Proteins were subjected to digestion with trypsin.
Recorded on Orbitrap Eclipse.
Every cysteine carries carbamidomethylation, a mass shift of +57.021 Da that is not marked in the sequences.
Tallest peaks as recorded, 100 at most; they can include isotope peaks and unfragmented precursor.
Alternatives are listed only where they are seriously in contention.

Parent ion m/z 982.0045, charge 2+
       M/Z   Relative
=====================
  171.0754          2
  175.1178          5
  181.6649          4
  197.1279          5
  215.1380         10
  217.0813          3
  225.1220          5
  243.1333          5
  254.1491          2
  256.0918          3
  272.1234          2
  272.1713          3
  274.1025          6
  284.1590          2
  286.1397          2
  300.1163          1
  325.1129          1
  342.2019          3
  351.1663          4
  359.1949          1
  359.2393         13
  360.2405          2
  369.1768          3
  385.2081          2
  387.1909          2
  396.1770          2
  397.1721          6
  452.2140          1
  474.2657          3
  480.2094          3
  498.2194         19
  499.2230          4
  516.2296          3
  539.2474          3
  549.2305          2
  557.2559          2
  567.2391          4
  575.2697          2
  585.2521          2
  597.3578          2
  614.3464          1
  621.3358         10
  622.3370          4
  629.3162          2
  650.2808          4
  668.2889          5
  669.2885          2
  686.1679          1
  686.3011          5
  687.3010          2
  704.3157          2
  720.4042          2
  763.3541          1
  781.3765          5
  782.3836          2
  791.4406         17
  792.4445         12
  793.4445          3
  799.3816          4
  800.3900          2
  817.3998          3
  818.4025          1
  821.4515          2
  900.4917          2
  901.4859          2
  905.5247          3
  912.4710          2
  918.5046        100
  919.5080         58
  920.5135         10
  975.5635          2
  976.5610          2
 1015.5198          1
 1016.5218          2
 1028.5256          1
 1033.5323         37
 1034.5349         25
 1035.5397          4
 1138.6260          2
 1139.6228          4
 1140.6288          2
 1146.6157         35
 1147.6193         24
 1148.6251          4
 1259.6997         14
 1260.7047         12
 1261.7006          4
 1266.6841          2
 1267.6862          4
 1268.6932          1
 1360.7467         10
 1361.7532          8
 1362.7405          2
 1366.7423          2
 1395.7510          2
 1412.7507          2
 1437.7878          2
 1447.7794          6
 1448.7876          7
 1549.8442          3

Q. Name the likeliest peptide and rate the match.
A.
1. ELGDTSTLLDPTVFDAIR: 0.99

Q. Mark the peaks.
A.
y1: 175.1178
a2: 215.1380
int(DT): 217.0813
b2-18: 225.1220
b2: 243.1333
int(GDT-18): 256.0918
int(GDT): 274.1025
int(LGD): 286.1397
y3: 359.2393
y3 isotope: 360.2405
b4-18: 397.1721
y4: 474.2657
b5-18: 498.2194
b5-18 isotope: 499.2230
b5: 516.2296
b6-18: 585.2521
y5: 621.3358
y5 isotope: 622.3370
b7-18: 686.3011
b7-18 isotope: 687.3010
b7: 704.3157
y6: 720.4042
b8-18: 799.3816
b8-18 isotope: 800.3900
b8: 817.3998
b8 isotope: 818.4025
y7: 821.4515
y8-18: 900.4917
y8-17: 901.4859
b9-18: 912.4710
y8: 918.5046
y8 isotope: 919.5080
y8 2nd isotope: 920.5135
y9-18: 1015.5198
y9-18 isotope: 1016.5218
y9: 1033.5323
y9 isotope: 1034.5349
y9 2nd isotope: 1035.5397
y10: 1146.6157
y10 isotope: 1147.6193
y10 2nd isotope: 1148.6251
y11: 1259.6997
y11 isotope: 1260.7047
y11 2nd isotope: 1261.7006
y12: 1360.7467
y12 isotope: 1361.7532
y13: 1447.7794
y13 isotope: 1448.7876
Another precursor seems to contribute: ELVLAAVQYALPPVPEPR (2+, m/z 981.56): y2 272.1713, b3 342.2019, b6 597.3578, y7 791.4406, y9 975.5635, y10 1138.6260, y11 1266.6841